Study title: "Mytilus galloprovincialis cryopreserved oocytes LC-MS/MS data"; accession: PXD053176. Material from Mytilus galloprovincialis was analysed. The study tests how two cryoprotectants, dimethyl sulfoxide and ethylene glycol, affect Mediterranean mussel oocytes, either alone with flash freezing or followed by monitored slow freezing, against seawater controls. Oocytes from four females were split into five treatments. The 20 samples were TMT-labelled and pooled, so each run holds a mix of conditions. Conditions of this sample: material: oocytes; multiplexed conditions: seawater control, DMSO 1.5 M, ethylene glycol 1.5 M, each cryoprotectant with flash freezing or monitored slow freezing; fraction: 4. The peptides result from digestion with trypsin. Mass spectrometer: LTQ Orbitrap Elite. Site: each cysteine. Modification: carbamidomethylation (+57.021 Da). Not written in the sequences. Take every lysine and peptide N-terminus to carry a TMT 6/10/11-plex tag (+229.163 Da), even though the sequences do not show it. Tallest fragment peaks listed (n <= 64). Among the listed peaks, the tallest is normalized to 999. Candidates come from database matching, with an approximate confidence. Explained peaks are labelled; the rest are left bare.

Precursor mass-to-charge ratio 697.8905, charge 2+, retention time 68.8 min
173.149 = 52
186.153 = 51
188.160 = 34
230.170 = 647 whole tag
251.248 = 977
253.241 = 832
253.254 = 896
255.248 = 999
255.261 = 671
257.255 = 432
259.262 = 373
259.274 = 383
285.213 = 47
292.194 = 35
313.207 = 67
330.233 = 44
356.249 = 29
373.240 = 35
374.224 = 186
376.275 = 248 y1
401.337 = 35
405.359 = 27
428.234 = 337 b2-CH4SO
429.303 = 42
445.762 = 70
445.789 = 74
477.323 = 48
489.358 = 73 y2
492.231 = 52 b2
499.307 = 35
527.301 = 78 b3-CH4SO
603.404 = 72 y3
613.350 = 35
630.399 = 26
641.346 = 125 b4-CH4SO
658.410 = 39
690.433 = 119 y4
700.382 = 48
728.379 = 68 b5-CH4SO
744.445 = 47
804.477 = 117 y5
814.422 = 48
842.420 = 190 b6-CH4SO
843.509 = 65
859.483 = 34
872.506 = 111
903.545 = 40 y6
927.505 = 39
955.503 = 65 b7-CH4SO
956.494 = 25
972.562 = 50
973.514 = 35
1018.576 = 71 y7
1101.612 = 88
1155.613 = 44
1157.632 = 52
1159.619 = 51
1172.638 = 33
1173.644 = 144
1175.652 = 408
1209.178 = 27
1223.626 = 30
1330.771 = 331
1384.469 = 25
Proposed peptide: M(+15.99)DVNSNIK - 90%
PTMs: oxidation on M1; Matched intensity: 22%; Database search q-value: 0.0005; Residues whose order the peaks leave open: none